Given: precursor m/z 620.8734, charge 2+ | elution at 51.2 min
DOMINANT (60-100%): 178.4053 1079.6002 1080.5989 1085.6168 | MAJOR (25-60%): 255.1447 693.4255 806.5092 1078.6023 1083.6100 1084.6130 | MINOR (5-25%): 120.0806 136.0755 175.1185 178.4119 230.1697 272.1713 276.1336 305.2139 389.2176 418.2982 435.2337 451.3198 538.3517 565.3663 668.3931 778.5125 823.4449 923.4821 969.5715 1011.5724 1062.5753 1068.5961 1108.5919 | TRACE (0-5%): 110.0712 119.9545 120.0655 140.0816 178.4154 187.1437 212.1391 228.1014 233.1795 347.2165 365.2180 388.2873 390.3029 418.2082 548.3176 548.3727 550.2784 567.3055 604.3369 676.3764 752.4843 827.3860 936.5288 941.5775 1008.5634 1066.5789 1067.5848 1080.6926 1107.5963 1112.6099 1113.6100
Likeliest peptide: (+304.21)-LFQLYPR
Confidence in the match: very strong, 99%
Next best: n/a
Modified residues: a TMTpro tag on the N-terminus | Molecular formula: C54[13C]7H94N12[15N]2O13 | Calculated mass: 1239.7300 Da | Error: +1.8 ppm | Intensity explained: 26% | Measured neutral mass: 1239.732 Da
Interpreted peaks:
imm F	120.0806
imm Y	136.0755
y(1)	175.1185
y(2)-17	255.1447
y(2)	272.1713
intact tag	305.2139
int. FQL	389.2176
a(1)	390.3029
y(3)-17	418.2082
b(1)	418.2982
y(3)	435.2337
y(4)	548.3176
b(2)	565.3663
y(5)	676.3764
b(3)	693.4255
a(4)	778.5125
b(4)	806.5092
y(6)	823.4449
a(5)	941.5775
b(5)	969.5715

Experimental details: Sample origin: Homo sapiens. The digestion used trypsin. Instrument and fragmentation method: Orbitrap Fusion Lumos, HCD.